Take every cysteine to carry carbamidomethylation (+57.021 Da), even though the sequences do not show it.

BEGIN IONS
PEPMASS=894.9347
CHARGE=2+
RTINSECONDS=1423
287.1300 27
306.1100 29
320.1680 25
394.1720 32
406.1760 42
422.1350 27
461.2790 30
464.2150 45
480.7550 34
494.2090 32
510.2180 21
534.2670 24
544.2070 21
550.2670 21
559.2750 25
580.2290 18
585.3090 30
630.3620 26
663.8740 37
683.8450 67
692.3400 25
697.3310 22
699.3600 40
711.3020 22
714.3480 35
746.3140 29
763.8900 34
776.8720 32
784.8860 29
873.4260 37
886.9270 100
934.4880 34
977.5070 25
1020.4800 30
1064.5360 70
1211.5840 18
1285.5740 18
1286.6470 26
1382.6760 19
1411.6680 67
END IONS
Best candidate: YGVSGGGFSSASN(+0.98)RGGSIK
Confidence: speculative
Alternatives: YGVSGGGFSSASNR(+0.98)GGSIK, speculative
The fragments leave the site open.
Neutral mass: 1787.855 Da
Fragment assignments, assuming the first: 461.28: y5, 977.51: y10, 1064.54: y11, 1211.58: y12, 1382.68: y15, 784.89: y17++, 464.22: b5, 873.43: y9-NH3

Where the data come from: Enzymatic digestion was performed using trypsin. Instrument = Q Exactive.